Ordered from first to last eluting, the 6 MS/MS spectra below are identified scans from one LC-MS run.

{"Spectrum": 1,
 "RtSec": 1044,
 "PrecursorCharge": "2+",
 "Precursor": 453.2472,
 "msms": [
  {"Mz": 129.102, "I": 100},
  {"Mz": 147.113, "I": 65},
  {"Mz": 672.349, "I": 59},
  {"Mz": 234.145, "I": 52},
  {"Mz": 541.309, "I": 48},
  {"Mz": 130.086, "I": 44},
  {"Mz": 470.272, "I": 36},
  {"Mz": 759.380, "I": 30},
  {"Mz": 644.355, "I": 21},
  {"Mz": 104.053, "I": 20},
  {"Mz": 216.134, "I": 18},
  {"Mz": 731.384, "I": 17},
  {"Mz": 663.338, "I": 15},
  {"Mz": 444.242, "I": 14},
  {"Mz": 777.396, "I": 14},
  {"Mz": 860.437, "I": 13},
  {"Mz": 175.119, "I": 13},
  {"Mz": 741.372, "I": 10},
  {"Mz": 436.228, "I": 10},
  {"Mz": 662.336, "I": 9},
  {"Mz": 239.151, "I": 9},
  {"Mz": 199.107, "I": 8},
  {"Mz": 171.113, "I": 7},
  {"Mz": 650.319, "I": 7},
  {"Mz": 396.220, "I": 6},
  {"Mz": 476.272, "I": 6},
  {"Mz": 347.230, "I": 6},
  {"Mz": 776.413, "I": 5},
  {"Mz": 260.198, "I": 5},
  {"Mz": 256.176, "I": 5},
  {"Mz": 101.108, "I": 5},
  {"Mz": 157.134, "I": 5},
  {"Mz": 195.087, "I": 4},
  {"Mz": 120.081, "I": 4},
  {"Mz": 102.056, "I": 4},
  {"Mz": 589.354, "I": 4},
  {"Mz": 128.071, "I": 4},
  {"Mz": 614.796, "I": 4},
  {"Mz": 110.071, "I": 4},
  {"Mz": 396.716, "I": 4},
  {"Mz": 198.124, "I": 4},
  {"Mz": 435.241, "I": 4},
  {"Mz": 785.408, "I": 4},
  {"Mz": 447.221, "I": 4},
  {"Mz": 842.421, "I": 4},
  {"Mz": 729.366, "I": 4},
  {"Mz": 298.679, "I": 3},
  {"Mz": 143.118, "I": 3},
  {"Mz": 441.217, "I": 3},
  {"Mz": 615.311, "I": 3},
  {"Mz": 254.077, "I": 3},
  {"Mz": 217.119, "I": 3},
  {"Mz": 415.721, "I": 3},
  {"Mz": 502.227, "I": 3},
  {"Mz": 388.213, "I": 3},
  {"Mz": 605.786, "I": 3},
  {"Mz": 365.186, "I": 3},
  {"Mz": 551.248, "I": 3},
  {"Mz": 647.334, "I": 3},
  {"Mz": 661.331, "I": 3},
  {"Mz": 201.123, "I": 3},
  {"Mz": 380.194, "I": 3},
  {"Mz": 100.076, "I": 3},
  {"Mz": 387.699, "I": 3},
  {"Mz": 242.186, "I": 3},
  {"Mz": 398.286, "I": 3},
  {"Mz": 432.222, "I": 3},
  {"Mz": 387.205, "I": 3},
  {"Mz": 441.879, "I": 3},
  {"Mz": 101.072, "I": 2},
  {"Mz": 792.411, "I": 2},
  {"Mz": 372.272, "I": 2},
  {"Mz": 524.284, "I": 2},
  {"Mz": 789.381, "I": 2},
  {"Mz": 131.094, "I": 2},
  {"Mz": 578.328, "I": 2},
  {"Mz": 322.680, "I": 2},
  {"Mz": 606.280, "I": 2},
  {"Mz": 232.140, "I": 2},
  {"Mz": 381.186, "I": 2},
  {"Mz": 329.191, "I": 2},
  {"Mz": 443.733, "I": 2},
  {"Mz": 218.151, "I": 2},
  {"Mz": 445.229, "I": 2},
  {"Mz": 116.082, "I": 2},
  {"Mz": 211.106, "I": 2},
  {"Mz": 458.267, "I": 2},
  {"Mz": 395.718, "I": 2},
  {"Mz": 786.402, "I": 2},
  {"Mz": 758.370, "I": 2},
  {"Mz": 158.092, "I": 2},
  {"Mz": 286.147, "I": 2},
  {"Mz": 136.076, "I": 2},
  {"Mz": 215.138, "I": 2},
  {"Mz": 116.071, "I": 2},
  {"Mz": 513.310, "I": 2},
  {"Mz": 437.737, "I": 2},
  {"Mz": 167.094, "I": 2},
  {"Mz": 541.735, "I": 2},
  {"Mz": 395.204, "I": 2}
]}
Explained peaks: [(101.108, "imm. K"), (104.053, "imm. M"), (129.102, "y1-H2O+"), (130.086, "y1-NH3+"), (147.113, "y1+"), (216.134, "y2-H2O+"), (217.119, "y2-NH3+"), (234.145, "y2+"), (239.151, "b2-NH3+"), (256.176, "b2+"), (365.186, "y3+"), (380.194, "b7++"), (395.204, "y7-NH3++"), (444.242, "precursor-H2O++"), (470.272, "b4+"), (513.310, "a5+"), (524.284, "b5-NH3+"), (541.309, "b5+"), (551.248, "y5+"), (644.355, "a6+"), (650.319, "y6+"), (672.349, "b6+"), (731.384, "a7+"), (741.372, "b7-H2O+"), (759.380, "b7+")]
Peptide call: VRVDAMSK, probability 99%
Explained intensity: 66%
Cleavages seen: 6 of 7
Neutral mass: 904.480 Da

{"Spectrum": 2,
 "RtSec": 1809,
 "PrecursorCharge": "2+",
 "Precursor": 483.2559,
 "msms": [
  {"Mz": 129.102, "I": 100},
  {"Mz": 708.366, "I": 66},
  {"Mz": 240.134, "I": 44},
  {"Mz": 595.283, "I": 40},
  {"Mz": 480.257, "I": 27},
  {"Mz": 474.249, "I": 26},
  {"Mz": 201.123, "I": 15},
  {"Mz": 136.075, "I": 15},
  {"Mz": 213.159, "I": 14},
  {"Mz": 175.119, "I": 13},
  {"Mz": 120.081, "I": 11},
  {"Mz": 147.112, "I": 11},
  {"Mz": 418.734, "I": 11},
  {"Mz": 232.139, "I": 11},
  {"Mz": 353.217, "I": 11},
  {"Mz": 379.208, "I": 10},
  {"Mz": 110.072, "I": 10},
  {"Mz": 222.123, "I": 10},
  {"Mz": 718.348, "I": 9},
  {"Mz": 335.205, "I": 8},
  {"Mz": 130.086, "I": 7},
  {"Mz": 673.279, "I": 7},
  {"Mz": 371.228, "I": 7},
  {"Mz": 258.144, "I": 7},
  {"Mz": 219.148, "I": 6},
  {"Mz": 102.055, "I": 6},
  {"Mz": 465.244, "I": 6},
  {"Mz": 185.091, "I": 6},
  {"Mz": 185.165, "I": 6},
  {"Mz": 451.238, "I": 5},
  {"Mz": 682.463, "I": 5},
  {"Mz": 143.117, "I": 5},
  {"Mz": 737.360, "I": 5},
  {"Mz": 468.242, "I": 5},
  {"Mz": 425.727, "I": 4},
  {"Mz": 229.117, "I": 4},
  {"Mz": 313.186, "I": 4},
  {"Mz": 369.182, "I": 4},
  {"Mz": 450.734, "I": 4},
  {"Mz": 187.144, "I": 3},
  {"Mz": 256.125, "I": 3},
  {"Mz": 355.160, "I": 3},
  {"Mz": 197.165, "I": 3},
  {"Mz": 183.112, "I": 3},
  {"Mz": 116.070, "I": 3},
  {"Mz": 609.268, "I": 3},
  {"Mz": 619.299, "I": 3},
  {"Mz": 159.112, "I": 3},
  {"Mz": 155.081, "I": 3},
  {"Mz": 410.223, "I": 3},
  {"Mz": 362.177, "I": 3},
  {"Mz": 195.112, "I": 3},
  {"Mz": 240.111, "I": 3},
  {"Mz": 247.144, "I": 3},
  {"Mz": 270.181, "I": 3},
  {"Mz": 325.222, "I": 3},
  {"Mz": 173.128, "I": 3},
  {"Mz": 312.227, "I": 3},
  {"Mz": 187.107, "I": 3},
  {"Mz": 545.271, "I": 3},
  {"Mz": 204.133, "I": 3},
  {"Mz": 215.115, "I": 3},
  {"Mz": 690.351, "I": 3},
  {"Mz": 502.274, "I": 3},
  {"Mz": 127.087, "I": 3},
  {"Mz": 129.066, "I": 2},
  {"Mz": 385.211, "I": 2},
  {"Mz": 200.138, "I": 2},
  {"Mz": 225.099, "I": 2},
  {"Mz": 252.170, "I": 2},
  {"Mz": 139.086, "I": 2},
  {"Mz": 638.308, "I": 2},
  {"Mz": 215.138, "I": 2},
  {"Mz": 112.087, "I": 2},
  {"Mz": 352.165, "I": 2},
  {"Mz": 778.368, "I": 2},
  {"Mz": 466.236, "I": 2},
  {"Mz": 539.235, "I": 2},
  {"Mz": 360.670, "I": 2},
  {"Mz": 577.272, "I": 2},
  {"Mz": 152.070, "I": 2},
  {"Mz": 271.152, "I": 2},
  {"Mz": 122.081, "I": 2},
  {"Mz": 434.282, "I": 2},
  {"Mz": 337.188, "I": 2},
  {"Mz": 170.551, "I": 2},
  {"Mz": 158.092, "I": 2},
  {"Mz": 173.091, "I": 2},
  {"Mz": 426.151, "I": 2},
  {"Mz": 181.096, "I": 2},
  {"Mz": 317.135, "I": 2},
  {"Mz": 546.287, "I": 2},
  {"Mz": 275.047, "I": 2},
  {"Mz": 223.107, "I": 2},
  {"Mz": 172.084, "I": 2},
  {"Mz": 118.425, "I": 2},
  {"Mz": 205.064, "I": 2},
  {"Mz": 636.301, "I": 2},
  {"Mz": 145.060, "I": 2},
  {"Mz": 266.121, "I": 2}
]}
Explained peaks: [(102.055, "a1+"), (112.087, "imm. R-NH3"), (120.081, "imm. F"), (158.092, "y1-NH3+"), (175.119, "y1+"), (201.123, "int. LD-CO"), (215.115, "y2-NH3+"), (229.117, "int. LD"), (232.139, "y2+"), (240.134, "b2-H2O+"), (258.144, "b2+"), (353.217, "b3-H2O+"), (362.177, "y3-NH3+"), (371.228, "b3+"), (379.208, "y3+"), (410.223, "y7-NH3++"), (418.734, "y7++"), (468.242, "b4-H2O+"), (474.249, "precursor-H2O++"), (480.257, "y4+"), (577.272, "y5-H2O+"), (595.283, "y5+"), (690.351, "y6-H2O+"), (708.366, "y6+")]
Peptide call: EKLDTFGR, probability 99%
Explained intensity: 47%
Cleavages seen: 7 of 7
Neutral mass: 964.497 Da

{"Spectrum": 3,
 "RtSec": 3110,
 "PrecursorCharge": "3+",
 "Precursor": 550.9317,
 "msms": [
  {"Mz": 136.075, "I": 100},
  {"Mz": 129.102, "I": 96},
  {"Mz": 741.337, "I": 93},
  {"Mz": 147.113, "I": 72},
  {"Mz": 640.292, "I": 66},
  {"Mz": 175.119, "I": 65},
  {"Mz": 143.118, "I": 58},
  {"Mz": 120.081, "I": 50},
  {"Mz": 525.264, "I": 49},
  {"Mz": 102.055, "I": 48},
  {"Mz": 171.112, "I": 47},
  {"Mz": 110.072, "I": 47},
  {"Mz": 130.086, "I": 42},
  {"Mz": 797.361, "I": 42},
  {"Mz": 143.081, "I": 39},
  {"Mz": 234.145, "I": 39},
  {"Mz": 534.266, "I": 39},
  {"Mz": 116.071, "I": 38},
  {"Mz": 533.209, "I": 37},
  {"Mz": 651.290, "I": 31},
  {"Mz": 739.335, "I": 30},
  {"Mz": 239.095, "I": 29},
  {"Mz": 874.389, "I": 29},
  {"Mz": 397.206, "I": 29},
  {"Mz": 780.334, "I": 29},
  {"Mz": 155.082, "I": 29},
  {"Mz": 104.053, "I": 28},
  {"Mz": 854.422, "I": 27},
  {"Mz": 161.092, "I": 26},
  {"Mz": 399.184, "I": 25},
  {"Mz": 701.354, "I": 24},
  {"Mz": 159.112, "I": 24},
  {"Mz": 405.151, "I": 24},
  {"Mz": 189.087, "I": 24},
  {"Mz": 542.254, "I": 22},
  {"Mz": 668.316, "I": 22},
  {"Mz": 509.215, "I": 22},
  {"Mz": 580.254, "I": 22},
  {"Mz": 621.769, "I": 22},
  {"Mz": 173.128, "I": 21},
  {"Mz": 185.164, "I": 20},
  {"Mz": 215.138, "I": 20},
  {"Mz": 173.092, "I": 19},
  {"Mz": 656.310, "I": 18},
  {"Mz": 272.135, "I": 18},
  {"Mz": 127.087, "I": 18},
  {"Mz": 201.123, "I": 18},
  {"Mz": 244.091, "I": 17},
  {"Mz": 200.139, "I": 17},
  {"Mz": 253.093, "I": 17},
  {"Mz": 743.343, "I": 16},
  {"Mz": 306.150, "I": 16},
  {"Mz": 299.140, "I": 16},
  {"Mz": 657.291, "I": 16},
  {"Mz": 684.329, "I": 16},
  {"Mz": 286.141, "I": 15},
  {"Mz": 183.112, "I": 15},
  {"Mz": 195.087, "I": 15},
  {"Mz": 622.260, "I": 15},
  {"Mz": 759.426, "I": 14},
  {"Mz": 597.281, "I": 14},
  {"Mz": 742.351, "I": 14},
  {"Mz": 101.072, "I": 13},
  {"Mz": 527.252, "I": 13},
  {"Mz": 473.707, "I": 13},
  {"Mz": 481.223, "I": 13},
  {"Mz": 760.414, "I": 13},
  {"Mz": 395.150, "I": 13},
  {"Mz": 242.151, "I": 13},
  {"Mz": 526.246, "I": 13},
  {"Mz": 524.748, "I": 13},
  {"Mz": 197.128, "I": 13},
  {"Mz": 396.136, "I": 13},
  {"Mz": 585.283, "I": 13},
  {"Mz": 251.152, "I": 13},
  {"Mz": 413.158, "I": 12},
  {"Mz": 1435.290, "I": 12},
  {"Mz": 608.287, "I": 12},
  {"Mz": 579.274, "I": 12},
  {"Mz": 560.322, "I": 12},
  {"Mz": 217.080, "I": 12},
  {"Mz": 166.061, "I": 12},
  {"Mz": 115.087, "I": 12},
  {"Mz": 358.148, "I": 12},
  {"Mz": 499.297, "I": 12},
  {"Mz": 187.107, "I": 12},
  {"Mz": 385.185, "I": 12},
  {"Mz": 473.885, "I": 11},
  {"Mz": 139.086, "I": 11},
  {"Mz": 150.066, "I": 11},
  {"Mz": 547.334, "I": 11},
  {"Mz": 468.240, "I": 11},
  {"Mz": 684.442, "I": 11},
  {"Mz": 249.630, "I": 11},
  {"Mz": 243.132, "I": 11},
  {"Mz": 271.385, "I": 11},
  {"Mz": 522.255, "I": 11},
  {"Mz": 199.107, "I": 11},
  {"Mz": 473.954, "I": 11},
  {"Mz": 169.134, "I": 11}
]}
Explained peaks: [(101.072, "a1+"), (102.055, "imm. E"), (104.053, "imm. M"), (110.072, "imm. H"), (129.102, "y1-H2O+"), (130.086, "y1-NH3+"), (136.075, "imm. Y"), (147.113, "y1+"), (199.107, "y3++"), (234.145, "y2+"), (244.091, "int. DGA"), (299.140, "b5++"), (395.150, "b3-H2O+"), (396.136, "b3-NH3+"), (397.206, "y3+"), (399.184, "b7++"), (413.158, "b3+"), (468.240, "y4+"), (509.215, "b4-NH3+"), (525.264, "y5+"), (526.246, "b4+"), (579.274, "b5-H2O+"), (580.254, "b5-NH3+"), (597.281, "b5+"), (640.292, "y6+"), (651.290, "b6-NH3+"), (668.316, "b6+"), (741.337, "y7+"), (780.334, "b7-NH3+"), (797.361, "b7+"), (854.422, "y8+")]
Peptide call: QM[+15.9949]HLAAELTDGAYSK, probability 99%
Explained intensity: 44%
Cleavages seen: 12 of 14
Neutral mass: 1649.773 Da

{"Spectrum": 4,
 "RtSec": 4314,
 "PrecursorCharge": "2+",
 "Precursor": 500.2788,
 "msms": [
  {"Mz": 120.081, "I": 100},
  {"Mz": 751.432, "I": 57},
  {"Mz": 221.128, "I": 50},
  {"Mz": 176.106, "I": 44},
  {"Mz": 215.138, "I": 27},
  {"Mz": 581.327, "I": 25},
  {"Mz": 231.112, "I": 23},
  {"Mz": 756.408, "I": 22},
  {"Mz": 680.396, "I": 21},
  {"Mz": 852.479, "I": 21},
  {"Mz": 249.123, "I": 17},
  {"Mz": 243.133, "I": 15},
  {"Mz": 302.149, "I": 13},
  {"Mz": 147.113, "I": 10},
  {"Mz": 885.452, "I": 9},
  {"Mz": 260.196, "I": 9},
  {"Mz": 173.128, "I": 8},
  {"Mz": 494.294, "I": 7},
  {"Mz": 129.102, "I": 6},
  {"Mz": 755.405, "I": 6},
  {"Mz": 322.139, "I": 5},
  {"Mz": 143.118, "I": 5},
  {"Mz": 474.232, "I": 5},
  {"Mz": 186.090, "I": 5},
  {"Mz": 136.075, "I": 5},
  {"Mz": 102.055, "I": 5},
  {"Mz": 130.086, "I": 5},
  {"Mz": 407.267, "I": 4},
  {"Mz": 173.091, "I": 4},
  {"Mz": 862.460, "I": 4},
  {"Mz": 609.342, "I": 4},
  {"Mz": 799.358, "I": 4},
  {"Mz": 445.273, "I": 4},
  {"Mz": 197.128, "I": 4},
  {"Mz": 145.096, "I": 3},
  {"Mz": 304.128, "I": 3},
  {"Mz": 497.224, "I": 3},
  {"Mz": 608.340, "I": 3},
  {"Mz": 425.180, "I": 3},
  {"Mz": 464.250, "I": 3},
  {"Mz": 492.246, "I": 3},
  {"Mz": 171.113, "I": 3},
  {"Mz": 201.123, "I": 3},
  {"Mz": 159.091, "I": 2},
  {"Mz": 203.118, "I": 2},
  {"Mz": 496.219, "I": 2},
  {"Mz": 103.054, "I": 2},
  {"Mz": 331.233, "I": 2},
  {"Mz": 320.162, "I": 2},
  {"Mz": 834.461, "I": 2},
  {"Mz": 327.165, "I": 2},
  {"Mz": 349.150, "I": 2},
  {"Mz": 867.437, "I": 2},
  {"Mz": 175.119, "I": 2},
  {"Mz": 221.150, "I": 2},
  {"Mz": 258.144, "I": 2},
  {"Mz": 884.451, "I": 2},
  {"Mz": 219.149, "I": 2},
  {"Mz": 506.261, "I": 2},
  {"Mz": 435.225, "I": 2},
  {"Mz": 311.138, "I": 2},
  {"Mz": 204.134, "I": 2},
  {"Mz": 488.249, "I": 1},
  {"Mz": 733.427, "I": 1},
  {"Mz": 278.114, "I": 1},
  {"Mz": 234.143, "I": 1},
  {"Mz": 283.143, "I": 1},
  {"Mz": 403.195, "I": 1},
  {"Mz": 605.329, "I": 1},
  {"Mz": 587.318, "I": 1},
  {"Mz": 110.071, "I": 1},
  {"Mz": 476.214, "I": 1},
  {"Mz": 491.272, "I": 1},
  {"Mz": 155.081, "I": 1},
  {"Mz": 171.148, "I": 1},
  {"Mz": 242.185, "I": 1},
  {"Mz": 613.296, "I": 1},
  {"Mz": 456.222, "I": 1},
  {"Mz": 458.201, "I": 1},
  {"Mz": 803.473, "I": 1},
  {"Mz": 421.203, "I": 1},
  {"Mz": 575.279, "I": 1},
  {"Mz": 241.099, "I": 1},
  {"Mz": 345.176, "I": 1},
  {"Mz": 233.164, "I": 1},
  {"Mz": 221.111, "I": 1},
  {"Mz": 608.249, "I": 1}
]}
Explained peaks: [(120.081, "imm. F"), (129.102, "y1-H2O+"), (130.086, "y1-NH3+"), (143.118, "int. AV-CO"), (145.096, "int. TA-CO"), (147.113, "y1+"), (155.081, "int. TA-H2O"), (171.113, "int. AV"), (173.091, "int. TA"), (221.128, "a2+"), (231.112, "b2-H2O+"), (242.185, "y2-H2O+"), (249.123, "b2+"), (258.144, "int. AVS"), (260.196, "y2+"), (302.149, "b3-H2O+"), (304.128, "int. SSF-H2O"), (320.162, "b3+"), (322.139, "int. SSF"), (345.176, "int. AVSS"), (407.267, "y3+"), (435.225, "int. SSFI"), (488.249, "b5-H2O+"), (491.272, "precursor-H2O++"), (494.294, "y4+"), (506.261, "b5+"), (575.279, "b6-H2O+"), (581.327, "y5+"), (680.396, "y6+"), (733.427, "y7-H2O+"), (751.432, "y7+"), (852.479, "y8+")]
Peptide call: FTAVSSFIK, probability 99%
Explained intensity: 63%
Cleavages seen: 8 of 8
Neutral mass: 998.543 Da

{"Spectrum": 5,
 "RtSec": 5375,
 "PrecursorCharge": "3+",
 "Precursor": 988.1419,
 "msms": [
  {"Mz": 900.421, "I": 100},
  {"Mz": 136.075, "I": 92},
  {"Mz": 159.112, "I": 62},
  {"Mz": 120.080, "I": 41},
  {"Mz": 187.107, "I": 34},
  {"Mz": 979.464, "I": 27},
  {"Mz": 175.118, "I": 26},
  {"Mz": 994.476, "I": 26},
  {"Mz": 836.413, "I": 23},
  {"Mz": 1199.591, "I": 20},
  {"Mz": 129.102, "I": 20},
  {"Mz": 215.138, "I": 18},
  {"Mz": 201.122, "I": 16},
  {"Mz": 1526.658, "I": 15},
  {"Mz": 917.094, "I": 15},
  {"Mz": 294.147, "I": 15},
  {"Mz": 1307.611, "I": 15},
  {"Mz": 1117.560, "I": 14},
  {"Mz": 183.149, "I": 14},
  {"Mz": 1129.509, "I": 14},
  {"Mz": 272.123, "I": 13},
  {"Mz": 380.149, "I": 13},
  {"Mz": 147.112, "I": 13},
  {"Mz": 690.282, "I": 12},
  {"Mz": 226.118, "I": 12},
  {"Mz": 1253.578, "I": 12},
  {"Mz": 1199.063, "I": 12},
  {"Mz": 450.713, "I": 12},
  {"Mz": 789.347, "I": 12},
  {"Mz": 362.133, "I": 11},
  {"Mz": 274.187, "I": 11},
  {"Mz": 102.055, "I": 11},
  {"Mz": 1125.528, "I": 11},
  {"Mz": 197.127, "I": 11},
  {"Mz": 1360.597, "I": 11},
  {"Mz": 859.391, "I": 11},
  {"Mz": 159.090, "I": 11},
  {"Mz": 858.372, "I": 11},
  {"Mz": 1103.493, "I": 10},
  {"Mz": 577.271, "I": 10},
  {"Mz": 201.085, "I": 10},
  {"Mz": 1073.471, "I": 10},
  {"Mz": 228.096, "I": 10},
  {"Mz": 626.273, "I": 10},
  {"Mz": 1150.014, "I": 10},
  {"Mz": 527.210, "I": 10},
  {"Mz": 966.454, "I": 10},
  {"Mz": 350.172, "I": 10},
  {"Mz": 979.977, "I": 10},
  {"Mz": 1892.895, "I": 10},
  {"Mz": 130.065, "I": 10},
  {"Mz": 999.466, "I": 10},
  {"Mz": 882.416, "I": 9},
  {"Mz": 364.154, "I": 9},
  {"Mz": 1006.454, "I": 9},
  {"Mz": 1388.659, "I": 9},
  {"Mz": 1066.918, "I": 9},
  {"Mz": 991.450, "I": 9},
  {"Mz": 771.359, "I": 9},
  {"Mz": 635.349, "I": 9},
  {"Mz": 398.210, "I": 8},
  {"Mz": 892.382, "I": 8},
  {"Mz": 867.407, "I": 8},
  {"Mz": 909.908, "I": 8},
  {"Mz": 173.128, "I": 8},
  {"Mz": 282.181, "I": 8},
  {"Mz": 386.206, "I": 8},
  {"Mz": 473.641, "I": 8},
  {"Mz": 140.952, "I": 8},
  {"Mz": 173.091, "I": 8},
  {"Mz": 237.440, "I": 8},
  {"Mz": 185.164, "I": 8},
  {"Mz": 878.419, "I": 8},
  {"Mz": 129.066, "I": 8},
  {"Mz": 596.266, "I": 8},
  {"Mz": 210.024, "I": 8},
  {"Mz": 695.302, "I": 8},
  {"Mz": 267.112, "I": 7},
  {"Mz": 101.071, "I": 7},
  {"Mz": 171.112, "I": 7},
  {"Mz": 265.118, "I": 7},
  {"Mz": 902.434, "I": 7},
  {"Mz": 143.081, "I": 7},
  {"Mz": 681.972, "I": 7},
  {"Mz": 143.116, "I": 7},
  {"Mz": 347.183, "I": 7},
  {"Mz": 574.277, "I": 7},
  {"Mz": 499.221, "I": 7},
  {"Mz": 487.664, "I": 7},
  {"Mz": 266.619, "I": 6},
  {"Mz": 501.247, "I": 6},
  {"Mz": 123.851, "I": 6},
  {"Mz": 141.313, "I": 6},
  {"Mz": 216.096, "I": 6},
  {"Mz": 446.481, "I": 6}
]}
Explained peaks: [(101.071, "imm. Q"), (120.080, "imm. F"), (129.102, "y1-H2O+"), (136.075, "imm. Y"), (147.112, "y1+"), (159.112, "a2+"), (187.107, "b2+"), (294.147, "y2+"), (350.172, "b3+"), (450.713, "y8++"), (527.210, "int. YTDF"), (690.282, "y6+"), (695.302, "b6-H2O+"), (858.372, "b7-H2O+"), (878.419, "y17-NH3++"), (882.416, "y8-H2O+"), (900.421, "y8+"), (994.476, "y19++"), (1199.591, "y11+"), (1360.597, "b12-H2O+"), (1388.659, "y25++")]
Peptide call: SVYTDFYVSQSTTGNLSLVPLSHGDM[+15.9949]K, probability 90%
Explained intensity: 41%
Cleavages seen: 8 of 26
Neutral mass: 2961.404 Da

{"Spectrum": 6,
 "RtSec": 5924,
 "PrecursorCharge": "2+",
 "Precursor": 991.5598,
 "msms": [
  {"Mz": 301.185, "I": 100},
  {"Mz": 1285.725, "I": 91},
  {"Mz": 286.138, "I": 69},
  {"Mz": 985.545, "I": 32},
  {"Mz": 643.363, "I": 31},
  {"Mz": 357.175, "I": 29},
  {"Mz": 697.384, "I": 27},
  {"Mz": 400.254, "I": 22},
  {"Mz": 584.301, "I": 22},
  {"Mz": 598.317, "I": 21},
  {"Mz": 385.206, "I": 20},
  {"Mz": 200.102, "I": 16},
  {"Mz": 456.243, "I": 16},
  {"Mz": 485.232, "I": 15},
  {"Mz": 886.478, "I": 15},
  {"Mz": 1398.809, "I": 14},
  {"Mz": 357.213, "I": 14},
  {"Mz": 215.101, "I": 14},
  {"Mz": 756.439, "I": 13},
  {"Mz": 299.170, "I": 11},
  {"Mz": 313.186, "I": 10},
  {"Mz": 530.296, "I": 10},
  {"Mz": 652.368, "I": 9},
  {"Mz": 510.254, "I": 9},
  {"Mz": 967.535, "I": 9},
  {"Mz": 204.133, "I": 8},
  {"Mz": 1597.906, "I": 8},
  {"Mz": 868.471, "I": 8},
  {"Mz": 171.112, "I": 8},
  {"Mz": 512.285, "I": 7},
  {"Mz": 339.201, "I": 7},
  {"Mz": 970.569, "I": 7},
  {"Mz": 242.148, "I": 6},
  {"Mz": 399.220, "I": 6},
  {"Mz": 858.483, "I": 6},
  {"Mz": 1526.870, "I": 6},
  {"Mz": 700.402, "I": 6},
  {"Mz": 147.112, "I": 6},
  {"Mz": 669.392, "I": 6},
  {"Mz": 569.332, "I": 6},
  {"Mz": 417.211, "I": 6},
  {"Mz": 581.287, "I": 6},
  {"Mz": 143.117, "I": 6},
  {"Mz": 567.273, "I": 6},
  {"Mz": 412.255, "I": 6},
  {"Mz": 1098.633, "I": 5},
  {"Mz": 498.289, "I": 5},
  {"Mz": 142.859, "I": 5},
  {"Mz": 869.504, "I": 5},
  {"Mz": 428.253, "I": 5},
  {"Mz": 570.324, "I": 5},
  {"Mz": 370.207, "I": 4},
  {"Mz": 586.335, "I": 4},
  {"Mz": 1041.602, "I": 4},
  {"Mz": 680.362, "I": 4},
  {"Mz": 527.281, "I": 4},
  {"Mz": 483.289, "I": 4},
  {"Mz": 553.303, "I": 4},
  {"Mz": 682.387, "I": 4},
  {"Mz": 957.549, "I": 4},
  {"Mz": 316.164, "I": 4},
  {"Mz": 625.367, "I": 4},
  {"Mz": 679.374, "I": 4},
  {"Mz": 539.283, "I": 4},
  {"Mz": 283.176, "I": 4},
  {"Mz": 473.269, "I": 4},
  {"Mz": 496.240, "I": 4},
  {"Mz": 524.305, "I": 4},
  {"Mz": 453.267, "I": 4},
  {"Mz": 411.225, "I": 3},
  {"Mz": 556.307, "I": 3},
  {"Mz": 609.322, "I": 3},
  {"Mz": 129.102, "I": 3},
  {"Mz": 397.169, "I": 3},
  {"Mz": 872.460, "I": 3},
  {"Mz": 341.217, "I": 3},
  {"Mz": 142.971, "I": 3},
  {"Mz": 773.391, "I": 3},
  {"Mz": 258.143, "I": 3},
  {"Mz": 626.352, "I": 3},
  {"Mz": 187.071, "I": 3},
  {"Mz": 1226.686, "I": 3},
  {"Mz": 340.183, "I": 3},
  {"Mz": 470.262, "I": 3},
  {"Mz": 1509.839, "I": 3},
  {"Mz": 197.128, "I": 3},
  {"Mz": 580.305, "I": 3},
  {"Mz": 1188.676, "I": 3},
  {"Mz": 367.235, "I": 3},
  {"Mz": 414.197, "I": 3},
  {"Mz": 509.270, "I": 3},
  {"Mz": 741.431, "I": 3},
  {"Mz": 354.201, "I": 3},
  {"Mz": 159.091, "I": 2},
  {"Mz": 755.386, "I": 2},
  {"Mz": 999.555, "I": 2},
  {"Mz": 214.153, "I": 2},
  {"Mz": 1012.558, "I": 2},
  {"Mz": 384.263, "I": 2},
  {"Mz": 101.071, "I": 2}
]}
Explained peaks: [(101.071, "imm. Q"), (129.102, "y1-H2O+"), (143.117, "int. AV-CO"), (147.112, "y1+"), (159.091, "imm. W"), (171.112, "int. AV"), (187.071, "int. DA"), (197.128, "int. VP"), (200.102, "int. AQ"), (204.133, "y2+"), (214.153, "int. QL-CO"), (215.101, "b2+"), (242.148, "int. QL"), (258.143, "a3+"), (283.176, "y3-H2O+"), (286.138, "b3+"), (299.170, "int. VAQ"), (301.185, "y3+"), (313.186, "int. AQL"), (316.164, "int. PFA"), (339.201, "int. QLP"), (357.175, "int. DAVA"), (357.213, "a4+"), (370.207, "int. AVAQ"), (385.206, "b4+"), (400.254, "y4+"), (412.255, "int. VAQL"), (417.211, "int. PFAT"), (456.243, "b5+"), (530.296, "int. PFATI"), (556.307, "a6+"), (567.273, "b6-NH3+"), (584.301, "b6+"), (586.335, "y5+"), (669.392, "a7+"), (679.374, "b7-H2O+"), (680.362, "b7-NH3+"), (697.384, "b7+"), (756.439, "y7+"), (970.569, "y9+"), (1041.602, "y10+"), (1188.676, "y11+"), (1285.725, "y12+"), (1398.809, "y13+"), (1509.839, "y14-NH3+"), (1526.870, "y14+"), (1597.906, "y15+")]
Peptide call: VDAVAQLPFATIIGWVPGK, probability 99%
Explained intensity: 67%
Cleavages seen: 15 of 18
Neutral mass: 1981.105 Da

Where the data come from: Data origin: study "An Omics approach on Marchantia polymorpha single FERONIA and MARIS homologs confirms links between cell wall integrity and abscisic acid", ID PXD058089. Biological source: Marchantia polymorpha. Sample conditions: run type: fraction series; material: thallus with rhizoids; pooled conditions: Tak-1, Tak-2, Mpfer-1, Mpmri-1; extract: strong cation exchange fractionation; fraction: SCX fraction 8. The protein sample was treated with trypsin for digestion. Fragment spectra were generated by HCD and measured on Q Exactive Plus.